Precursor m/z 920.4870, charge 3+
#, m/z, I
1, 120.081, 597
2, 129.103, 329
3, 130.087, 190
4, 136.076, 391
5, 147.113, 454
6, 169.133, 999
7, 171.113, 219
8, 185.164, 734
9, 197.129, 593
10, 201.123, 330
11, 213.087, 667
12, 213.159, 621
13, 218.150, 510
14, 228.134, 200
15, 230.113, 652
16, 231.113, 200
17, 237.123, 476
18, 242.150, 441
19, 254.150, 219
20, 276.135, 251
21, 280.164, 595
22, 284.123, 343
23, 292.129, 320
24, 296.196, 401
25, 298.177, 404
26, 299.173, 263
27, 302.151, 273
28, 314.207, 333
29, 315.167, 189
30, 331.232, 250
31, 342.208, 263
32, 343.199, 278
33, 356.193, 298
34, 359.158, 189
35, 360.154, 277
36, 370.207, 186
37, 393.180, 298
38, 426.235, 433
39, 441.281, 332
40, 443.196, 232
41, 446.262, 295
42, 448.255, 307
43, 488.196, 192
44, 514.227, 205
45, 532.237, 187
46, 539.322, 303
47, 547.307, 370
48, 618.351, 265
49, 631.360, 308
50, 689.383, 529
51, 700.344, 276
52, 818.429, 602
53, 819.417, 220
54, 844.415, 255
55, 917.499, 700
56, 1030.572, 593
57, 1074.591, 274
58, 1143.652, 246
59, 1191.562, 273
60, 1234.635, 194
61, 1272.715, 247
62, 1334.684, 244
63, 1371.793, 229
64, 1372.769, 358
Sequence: LVTYQTDANGQPVTQILVEAATDIAK (near certain)
Chemical formula: C121H199N31O42
Matched intensity: 49%
Cleavages seen: 15 of 25
Source protein: Succinate--CoA ligase [ADP-forming] subunit beta (sucC, B4ESR1)
Protein positions: 81-106
Taxon: Proteus mirabilis
Order taken from the database: L1-V2, Y4-Q11, P12-V13, T14-Q15
Fragment matches: a2 at 185.164, y9 at 917.499, b2 at 213.159, y8 at 818.429, internal PVT-H2O at 280.164, y10 at 1030.572, y7 at 689.383, y2 at 218.150, y1 at 147.113, internal QPVT at 426.235, internal PVT at 298.177, b3-H2O at 296.196, imm(Y) at 136.076, y5 at 547.307, y13 at 1372.769, b3 at 314.207, y2-NH3 at 201.123, y1-H2O at 129.103, internal PVTQI at 539.322, internal TYQ at 393.180, y4 at 446.262, internal TQI at 343.199, b11 at 1191.562, y6 at 618.351, y3 at 331.232, y11 at 1143.652, y1-NH3 at 130.087, internal AATD at 359.158

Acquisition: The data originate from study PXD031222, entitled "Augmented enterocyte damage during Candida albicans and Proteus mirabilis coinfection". Organisms in this study: Candida albicans and Proteus mirabilis HI4320. Sample details: strain: HI4320; medium: KBM cell culture medium; treatment: none (unconditioned medium); time: 5 h. Peptides were generated by digestion with trypsin. Instrument | Q Exactive HF.